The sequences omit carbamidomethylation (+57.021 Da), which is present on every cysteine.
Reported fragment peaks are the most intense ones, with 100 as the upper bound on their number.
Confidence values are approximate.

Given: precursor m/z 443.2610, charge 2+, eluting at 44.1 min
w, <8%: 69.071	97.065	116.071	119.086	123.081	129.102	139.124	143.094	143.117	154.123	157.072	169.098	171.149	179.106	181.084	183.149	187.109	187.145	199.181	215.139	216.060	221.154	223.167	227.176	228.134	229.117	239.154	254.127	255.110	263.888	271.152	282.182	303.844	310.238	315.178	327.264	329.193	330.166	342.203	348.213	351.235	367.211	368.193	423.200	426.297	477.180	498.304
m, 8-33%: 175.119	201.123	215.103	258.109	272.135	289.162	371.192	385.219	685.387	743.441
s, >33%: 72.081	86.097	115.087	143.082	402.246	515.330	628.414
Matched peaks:
ion	m/z
imm(V)	72.081
imm(L/I)	86.097
a1	115.087
b1	143.082
y1	175.119
int(II-CO)	199.181
int(DI-CO)	201.123
int(II)	227.176
int(LN)	228.134
int(DI)	229.117
b2	258.109
y2-H2O	271.152
y2-NH3	272.135
y2	289.162
int(DII)	342.203
b3	371.192
y3-NH3	385.219
y3	402.246
y4-NH3	498.304
y4	515.330
y5	628.414
y6	743.441
Best candidate: [Carbamyl]-VDIILNR
Confidence: 90%
Modified residues: carbamylation on the N-terminus
Elemental formula: C38H68N12O12
Calculated mass: 884.5080 Da
Cleavages seen: 6 of 6
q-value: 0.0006
Protein: Collagen alpha-3(VI) chain (Col6a3, E9PWQ3)
Residues: 1859-1865
Species: Mus musculus
Neutral mass: 884.507 Da
Residues whose order the peaks leave open: none

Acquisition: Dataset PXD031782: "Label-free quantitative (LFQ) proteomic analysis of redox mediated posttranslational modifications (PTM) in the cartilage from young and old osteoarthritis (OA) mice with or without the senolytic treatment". This sample is of Mus musculus origin. Sample conditions: strain: C57BL/6; material: knee joint cartilage; health: osteoarthritis (anterior cruciate ligament transection). Protease used: trypsin. MS/MS acquired on Q Exactive HF.